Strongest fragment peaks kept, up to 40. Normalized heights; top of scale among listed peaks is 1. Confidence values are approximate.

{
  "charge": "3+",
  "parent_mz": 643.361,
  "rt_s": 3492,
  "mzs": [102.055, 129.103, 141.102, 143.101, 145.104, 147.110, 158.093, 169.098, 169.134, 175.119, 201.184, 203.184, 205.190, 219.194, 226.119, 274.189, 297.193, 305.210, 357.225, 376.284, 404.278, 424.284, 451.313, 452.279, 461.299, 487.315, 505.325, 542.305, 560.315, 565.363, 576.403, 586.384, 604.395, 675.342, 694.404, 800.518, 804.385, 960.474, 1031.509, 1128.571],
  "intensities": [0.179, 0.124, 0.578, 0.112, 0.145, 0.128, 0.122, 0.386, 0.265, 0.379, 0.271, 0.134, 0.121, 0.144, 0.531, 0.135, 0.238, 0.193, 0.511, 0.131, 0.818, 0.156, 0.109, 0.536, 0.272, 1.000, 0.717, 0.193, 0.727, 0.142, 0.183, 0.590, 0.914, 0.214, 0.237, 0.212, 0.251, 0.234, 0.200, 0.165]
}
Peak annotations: 175.119 -> y1 +R; 274.189 -> y2 +V; 560.315 -> y5 +GQT; 675.342 -> y6 +D; 804.385 -> y7 +E; 960.474 -> y9 +GV; 1031.509 -> y10 +A; 1128.571 -> y11 +P; 404.278 -> b1 +[iTRAQ8plex]-V; 505.325 -> b2 +T; 604.395 -> b3 +V; 800.518 -> b5 +PV; 158.093 -> y1-NH3; 357.225 -> y3-H2O; 542.305 -> y5-H2O; 487.315 -> b2-H2O; 586.384 -> b3-H2O; 376.284 -> a1; 576.403 -> a3; 141.102 -> int(PA-CO); 169.098 -> int(PA); 226.119 -> int(PAG); 102.055 -> imm(E); 305.210 -> intact tag
Candidate peptides:
1. [iTRAQ8plex]-VTVPVPAGVEDGQTVR	0.99
Modified residues: an iTRAQ 8-plex tag on the N-terminus
Theoretical neutral mass: 1927.0681 Da
Intensity explained: 75%
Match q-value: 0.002
Stretches of unproven order: P4-V5, G8-V9, G12-T14

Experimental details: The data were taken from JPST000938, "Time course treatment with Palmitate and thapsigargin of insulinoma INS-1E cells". The specimen is from Rattus rattus. Sample conditions: material: INS-1E insulinoma cells; strain: INS-1E. Enzymatic digestion was performed using trypsin. Data were collected with HCD fragmentation on LTQ Orbitrap Velos.